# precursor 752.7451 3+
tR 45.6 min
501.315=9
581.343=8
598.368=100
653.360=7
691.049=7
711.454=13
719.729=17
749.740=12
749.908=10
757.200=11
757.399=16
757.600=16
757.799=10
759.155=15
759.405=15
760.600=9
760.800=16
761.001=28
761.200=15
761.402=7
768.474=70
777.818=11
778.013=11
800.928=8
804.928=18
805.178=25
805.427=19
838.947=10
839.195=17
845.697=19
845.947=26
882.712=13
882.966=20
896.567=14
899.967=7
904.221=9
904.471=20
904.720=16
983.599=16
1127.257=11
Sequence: FEQRAFPSYFSKGIPNVLR (prob. 0.90)
Monoisotopic mass: 2255.1851 Da | Intensity explained: 33% | Backbone bonds with an ion: 6 of 18 | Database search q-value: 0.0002 | Source protein: Cytochrome b-c1 complex subunit 8 (Uqcrq, Q9CQ69) | Position in protein: 22-40 | Taxon: Mus musculus | Observed mass: 2255.213 Da
Annotated peaks: y4 = 501.32; y5 +P = 598.37; y6 +I = 711.45; y7 +G = 768.47; y8 +K = 896.57; y9 +S = 983.60; y5-NH3 = 581.34

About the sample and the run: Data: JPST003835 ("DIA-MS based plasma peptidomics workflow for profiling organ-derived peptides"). Sampled organism(s): Mus musculus. Experimental condition: material: liver; extract: endogenous peptide extract. Enzyme: none (no digestion step). Acquired on timsTOF HT.